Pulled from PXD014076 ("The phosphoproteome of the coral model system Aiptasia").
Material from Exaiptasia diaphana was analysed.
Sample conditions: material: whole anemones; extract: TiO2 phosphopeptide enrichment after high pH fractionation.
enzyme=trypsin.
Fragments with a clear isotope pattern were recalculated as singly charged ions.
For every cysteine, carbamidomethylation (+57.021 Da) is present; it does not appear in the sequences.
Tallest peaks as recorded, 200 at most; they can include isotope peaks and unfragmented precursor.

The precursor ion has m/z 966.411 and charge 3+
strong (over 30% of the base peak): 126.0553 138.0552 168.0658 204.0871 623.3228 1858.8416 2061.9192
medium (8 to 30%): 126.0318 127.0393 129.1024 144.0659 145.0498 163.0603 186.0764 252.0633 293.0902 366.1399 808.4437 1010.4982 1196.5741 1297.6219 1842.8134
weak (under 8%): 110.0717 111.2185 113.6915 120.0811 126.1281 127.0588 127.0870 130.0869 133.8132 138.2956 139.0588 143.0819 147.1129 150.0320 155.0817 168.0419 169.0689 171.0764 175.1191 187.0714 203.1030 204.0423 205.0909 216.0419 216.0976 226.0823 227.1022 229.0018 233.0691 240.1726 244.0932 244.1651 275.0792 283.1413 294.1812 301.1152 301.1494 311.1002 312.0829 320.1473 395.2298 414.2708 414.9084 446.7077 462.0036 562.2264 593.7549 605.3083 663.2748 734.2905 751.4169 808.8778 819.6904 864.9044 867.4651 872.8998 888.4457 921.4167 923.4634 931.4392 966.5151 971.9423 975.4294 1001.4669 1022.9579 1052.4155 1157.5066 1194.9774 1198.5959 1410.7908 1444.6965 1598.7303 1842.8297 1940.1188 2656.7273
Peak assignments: 147.1129: y1 +K; 294.1812: y2 +F; 395.2298: y3 +T; 623.3228: y5 +PM; 751.4169: y6 +K; 808.4437: y7 +G; 923.4634: y8 +D; 1010.4982: y9 +S; 1196.5741: y10 +W; 1297.6219: y11 +T; 1444.6965: y12 +F; 872.8998: y15++ +EGN; 244.0932: b2 +NE; 301.1152: b3 +G; 562.2264: b5 +NF; 663.2748: b6 +T; 129.1024: y1-H2O; 130.0869: y1-NH3; 605.3083: y5-H2O; 1598.7303: y14-NH3; 226.0823: b2-H2O; 216.0976: a2; 138.0552: HexNAc fragment oxonium; 144.0659: HexNAc fragment oxonium; 168.0658: HexNAc-2H2O oxonium; 186.0764: HexNAc-H2O oxonium; 204.0871: HexNAc oxonium; 366.1399: HexHexNAc oxonium; 1858.8416: Y0; 2061.9192: Y1; 187.0714: int(EG); 301.1494: int(DGK); 120.0811: imm(F); 139.0588: HexNAc fragment oxonium isotope; 169.0689: HexNAc-2H2O oxonium isotope; 205.0909: HexNAc oxonium isotope
Call: NEGNFTWSDGKPMTFK plus an N-glycan near 1038 Da; its composition is open
Match probability: 90%
Observed mass: 2896.211 Da